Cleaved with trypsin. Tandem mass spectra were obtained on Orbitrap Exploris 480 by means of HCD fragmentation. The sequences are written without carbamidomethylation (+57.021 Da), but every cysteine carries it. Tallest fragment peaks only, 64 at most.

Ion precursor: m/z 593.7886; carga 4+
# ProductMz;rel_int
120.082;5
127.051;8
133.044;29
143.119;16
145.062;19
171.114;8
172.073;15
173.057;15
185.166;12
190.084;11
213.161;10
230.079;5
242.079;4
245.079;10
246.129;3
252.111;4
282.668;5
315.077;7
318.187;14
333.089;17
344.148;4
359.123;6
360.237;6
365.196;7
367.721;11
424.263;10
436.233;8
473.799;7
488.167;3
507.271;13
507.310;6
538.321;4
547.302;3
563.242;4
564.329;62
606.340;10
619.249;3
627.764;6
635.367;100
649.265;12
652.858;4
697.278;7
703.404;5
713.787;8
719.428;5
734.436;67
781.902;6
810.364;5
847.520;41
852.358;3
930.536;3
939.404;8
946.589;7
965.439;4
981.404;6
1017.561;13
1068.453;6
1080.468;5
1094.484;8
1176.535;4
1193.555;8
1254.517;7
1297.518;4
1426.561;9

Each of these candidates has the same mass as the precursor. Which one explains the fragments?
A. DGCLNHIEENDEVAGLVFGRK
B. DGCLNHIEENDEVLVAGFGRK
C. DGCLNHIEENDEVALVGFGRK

B (DGCLNHIEENDEVLVAGFGRK). A count of matched b and y ions gives 19 for A, 25 for B and 21 for C.

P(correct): 99%
Fragment assignments: 360.237 -> y3, 507.310 -> y4, 564.329 -> y5, 282.668 -> y5++, 635.367 -> y6, 318.187 -> y6++, 734.436 -> y7, 367.721 -> y7++, 847.520 -> y8, 424.263 -> y8++, 946.589 -> y9, 473.799 -> y9++, 538.321 -> y10++, 652.858 -> y12++, 781.902 -> y14++, 173.057 -> b2, 333.089 -> b3, 697.278 -> b6, 810.364 -> b7, 939.404 -> b8, 1068.453 -> b9, 1297.518 -> b11, 649.265 -> b11++, 1426.561 -> b12, 713.787 -> b12++, 547.302 -> y5-NH3, 315.077 -> b3-H2O, 145.062 -> a2, 143.119 -> int. VA-CO, 171.114 -> int. VA, 185.166 -> int. VL-CO, 213.161 -> int. VL, 230.079 -> int. ND, 245.079 -> int. DE, 252.111 -> int. NH, 344.148 -> int. DEV, 359.123 -> int. END, 365.196 -> int. LNH, 488.167 -> int. EEND, 120.082 -> Imm-F, 133.044 -> Imm-C(cam)